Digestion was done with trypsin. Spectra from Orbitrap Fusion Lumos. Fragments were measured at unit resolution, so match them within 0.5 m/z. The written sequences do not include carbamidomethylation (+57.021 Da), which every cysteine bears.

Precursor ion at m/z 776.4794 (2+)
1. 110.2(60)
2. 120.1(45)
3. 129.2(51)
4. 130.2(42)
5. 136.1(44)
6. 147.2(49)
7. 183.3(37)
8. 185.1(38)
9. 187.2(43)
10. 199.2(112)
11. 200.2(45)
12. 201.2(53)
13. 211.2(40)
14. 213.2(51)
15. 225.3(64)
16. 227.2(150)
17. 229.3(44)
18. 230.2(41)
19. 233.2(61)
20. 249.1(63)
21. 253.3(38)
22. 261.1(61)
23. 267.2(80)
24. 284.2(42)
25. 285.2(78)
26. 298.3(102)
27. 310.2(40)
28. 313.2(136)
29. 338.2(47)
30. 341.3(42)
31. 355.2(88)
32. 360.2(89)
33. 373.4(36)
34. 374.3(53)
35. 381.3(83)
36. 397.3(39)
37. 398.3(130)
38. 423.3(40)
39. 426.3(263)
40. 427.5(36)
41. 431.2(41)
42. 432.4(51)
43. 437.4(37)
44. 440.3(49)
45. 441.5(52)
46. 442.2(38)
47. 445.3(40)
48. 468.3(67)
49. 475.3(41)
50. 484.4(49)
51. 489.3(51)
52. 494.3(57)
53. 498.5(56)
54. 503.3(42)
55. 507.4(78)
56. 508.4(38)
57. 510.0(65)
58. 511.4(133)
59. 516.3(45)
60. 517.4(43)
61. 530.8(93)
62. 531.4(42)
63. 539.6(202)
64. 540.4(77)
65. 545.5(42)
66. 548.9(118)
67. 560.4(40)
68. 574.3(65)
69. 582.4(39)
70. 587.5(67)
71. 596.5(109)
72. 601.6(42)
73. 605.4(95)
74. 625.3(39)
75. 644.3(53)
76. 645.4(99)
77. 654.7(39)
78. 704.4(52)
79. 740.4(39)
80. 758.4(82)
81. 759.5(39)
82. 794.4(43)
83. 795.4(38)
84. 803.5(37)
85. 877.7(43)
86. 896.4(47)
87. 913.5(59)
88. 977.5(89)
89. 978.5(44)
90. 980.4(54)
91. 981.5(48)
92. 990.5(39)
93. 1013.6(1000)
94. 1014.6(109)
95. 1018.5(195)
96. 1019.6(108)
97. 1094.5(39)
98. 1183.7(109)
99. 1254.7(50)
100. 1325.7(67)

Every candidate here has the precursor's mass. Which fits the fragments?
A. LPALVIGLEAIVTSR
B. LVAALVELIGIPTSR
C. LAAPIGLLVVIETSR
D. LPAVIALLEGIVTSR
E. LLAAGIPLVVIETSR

Candidate E: LLAAGIPLVVIETSR. How many b and y ions does each candidate match? 3 for A, 4 for B, 4 for C, 5 for D and 12 for E.

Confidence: 99%
What each peak is: 605.4 -> y5 | 704.4 -> y6 | 803.5 -> y7 | 1013.6 -> y9 | 1183.7 -> y11 | 227.2 -> b2 | 298.3 -> b3 | 426.3 -> b5 | 475.3 -> y4-NH3 | 199.2 -> a2 | 341.3 -> a4 | 398.3 -> a5 | 511.4 -> a6 | 427.5 -> b5 isotope | 1014.6 -> y9 isotope